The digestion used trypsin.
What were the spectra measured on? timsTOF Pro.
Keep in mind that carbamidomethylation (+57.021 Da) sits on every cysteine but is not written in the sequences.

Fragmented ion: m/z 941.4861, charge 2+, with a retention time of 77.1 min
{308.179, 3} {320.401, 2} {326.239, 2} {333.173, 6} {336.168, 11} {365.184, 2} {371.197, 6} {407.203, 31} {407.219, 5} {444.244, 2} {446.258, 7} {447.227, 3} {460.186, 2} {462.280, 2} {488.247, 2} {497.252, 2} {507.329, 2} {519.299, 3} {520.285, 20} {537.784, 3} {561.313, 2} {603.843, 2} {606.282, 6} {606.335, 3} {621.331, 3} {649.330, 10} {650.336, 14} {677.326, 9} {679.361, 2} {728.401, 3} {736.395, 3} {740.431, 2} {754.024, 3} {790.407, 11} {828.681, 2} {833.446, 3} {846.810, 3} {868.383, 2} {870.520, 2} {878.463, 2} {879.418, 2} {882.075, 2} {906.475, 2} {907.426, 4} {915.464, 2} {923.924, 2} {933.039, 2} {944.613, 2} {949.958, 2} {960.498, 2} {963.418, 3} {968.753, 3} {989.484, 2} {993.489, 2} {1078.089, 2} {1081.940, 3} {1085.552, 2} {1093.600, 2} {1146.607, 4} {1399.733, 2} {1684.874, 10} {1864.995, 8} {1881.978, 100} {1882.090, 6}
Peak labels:
y3	333.173
y4	446.258
y5	606.282
y6	677.326
y7	790.407
b6	621.331
b10	993.489
b10++	497.252
b10-H2O++	488.247
b11-H2O++	537.784
Candidate peptides:
#1 VAHALESDLGVIACIGEK (prob. 90%)
PTMs: only the fixed ones
Molecular formula: C81H136N22O27S
Explained intensity: 14%
Bonds covered: 7 of 17
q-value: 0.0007
Neutral mass: 1880.958 Da
Residues the ladder does not order: V1-E6, S7-G10, G16-K18